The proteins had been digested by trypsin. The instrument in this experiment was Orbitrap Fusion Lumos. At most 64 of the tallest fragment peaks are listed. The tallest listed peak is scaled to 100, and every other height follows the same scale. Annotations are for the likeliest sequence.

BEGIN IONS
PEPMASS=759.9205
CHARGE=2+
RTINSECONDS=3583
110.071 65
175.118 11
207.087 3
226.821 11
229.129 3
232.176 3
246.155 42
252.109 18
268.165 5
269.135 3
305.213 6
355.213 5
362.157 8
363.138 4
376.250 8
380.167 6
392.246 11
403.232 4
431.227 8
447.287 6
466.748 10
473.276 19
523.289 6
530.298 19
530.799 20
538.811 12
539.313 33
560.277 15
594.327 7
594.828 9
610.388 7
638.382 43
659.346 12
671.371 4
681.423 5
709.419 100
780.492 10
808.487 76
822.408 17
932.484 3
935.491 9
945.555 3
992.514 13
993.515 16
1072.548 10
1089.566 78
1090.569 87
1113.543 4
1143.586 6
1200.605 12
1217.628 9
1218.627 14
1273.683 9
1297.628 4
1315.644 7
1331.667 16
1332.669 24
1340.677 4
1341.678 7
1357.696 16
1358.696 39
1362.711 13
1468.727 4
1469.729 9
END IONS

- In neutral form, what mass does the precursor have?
  From (m/z − 1.00728) × 2 we get 1517.826 Da.

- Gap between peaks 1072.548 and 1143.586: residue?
  For a gap of 71.038, the match is alanine (A), with residue mass 71.037.

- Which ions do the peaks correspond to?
  * 175.118 = y1
* 246.155 = y2
* 935.491 = y8
* 1072.548 = y9
* 1143.586 = y10
* 376.250 = b1
* 447.287 = b2
* 671.371 = b4
* 932.484 = b6
* 466.748 = b6^2+
* 523.289 = b7^2+
* 1273.683 = b9
* 229.129 = y2-NH3
* 110.071 = imm(H)
* 305.213 = cleaved tag

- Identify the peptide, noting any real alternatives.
  (tmtpro)-AAHSFNLLDAR (near certain)

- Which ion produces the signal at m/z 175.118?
  m/z: 175.118 | Ion: y1 | Description: the last residue (R), charge 1+

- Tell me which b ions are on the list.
  b1, b2, b4, b6, b7 and b9.

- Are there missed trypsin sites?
  There are none.